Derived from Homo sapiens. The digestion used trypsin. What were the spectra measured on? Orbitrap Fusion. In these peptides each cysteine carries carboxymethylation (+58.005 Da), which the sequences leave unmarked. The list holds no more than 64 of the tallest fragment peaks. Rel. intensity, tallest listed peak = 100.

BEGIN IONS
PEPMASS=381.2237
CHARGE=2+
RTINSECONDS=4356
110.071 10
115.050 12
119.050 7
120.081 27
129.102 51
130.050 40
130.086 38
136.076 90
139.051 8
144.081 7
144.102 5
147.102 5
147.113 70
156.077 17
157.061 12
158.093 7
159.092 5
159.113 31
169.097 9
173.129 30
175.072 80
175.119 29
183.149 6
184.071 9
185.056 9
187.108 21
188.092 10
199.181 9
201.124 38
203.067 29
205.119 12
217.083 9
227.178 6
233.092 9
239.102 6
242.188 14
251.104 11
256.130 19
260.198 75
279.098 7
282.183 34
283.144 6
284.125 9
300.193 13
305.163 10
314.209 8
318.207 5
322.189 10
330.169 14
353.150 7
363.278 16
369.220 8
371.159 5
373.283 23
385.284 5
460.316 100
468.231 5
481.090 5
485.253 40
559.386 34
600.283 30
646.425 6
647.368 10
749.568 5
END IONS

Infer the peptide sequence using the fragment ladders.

A neutral mass of 760.433 Da follows from the precursor at m/z 381.2237 with charge 2+.

y-ion series, C-terminus onward, starting at 19.018 (water plus a proton):
y1 147.113: +128.095 = K
y2 260.198: +113.085 = L/I
y3 373.283: +113.085 = L/I
y4 460.316: +87.033 = S
y5 559.386: +99.070 = V
y6 646.425: +87.039 = S
From: last y ion; to: whole peptide (MH+); difference: 115.02 = D

The peptide in the match is DSVSLLK, at 760.433 Da by calculation. Note that the steps do not separate L from I.

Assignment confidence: 99%
Fragment annotation:
129.102,y(1)-H2O
130.086,y(1)-NH3
147.113,y(1)
175.072,a(2)
185.056,b(2)-H2O
203.067,b(2)
242.188,y(2)-H2O
260.198,y(2)
282.183,int VSL-H2O
284.125,b(3)-H2O
300.193,int VSL
314.209,int SLL
371.159,b(4)-H2O
373.283,y(3)
460.316,y(4)
559.386,y(5)
646.425,y(6)